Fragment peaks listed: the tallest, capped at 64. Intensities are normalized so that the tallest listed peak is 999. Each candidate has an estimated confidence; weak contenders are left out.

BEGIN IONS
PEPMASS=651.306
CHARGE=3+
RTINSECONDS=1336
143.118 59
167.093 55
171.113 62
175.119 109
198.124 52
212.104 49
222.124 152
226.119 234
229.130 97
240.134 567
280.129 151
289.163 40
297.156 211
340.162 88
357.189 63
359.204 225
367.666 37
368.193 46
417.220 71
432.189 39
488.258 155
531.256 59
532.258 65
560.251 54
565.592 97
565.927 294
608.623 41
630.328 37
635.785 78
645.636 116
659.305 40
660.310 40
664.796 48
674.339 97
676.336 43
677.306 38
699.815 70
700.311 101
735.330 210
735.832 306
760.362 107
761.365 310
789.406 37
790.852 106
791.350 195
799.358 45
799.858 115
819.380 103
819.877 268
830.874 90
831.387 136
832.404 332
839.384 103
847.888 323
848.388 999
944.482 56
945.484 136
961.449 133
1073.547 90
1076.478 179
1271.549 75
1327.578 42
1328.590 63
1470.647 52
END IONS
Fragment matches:
  175.119 y1
  289.163 y2
  417.220 y3
  488.258 y4
  674.339 y5
  761.365 y6
  832.404 y7
  961.449 y8
  1076.478 y9
  635.785 y10 2+
  1327.578 y11
  699.815 y12 2+
  735.330 y13 2+
  799.358 y14 2+
  847.888 y15 2+
  565.592 y15 3+
  790.852 y14-NH3 2+
  839.384 y15-NH3 2+
  240.134 b2-H2O
  645.636 p-NH3 3+
  297.156 internal PQA
  368.193 internal PQAA
  700.311 y12 2+ isotope
  735.832 y13 2+ isotope
  791.350 y14-NH3 2+ isotope
  1328.590 y11 isotope
Candidates: {"EKPQAAGH[Carbamidomethyl]DEASWAQNR": "probable, 90%"}
Elemental formula: C81H122N28O29 | Explained intensity: 48% | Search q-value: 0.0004 | Protein match: Peptidoglycan-associated lipoprotein (pal, A0A125EMI3) | Neutral mass: 1950.896 Da

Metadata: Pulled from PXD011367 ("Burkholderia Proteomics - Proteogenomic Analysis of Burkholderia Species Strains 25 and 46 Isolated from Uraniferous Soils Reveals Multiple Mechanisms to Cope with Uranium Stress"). Sample source (organism): Burkholderia sp. H5.7(2011). Conditions of this sample: strain: SRS-46; genome: SAMN08567954; material: cells; treatment: untreated (no uranium); dose: 0 µM uranium; time: 1 day; medium: 4 M medium with 0.04% yeast extract. The proteins were cleaved with trypsin. The instrument in this experiment was Q Exactive.